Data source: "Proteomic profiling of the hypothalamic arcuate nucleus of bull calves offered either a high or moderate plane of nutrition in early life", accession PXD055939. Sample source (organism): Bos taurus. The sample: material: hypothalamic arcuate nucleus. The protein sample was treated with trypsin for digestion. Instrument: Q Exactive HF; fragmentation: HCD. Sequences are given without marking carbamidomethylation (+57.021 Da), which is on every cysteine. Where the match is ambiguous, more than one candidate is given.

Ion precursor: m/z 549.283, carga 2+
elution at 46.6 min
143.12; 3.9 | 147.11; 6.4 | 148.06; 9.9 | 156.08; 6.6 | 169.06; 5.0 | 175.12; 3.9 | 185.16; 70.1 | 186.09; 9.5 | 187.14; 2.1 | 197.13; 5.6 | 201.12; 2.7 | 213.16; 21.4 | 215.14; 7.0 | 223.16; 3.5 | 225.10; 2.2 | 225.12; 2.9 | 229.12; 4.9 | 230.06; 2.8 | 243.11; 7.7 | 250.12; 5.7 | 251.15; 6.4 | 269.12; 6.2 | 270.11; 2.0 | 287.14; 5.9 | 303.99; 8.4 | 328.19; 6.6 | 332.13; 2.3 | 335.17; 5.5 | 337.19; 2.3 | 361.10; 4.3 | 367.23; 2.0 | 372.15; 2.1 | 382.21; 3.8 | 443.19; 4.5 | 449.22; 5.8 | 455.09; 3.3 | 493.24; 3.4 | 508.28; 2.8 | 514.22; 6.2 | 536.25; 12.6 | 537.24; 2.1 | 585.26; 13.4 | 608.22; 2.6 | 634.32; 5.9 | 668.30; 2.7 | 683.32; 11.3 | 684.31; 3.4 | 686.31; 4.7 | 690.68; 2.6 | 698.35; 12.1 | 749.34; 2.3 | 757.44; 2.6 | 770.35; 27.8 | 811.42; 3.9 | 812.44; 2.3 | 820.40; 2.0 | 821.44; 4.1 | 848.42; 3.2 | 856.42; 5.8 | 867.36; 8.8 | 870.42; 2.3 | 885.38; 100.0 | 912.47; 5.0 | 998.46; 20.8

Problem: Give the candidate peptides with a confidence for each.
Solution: GQTLLAAAESH, firm

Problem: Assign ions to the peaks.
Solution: y(1)+ 156.08 | y(2)+ 243.11 | y(3)+ 372.15 | y(4)+ 443.19 | y(5)+ 514.22 | y(6)+ 585.26 | y(7)+ 698.35 | y(8)+ 811.42 | y(9)+ 912.47 | b(2)+ 186.09 | b(3)+ 287.14 | y(2)-H2O+ 225.10 | b(2)-NH3+ 169.06 | b(3)-H2O+ 269.12 | b(3)-NH3+ 270.11 | b(4)-H2O+ 382.21
Likely co-fragmented peptide: VLDSFSNGMK/2 at m/z 549.27, with y(1)+ 147.11 | b(2)+ 213.16 | b(3)+ 328.19 | y(3)+ 335.17 | y(4)+ 449.22 | y(5)+ 536.25 | y(6)+ 683.32 | y(7)+ 770.35 | y(8)+ 885.38 | y(9)+ 998.46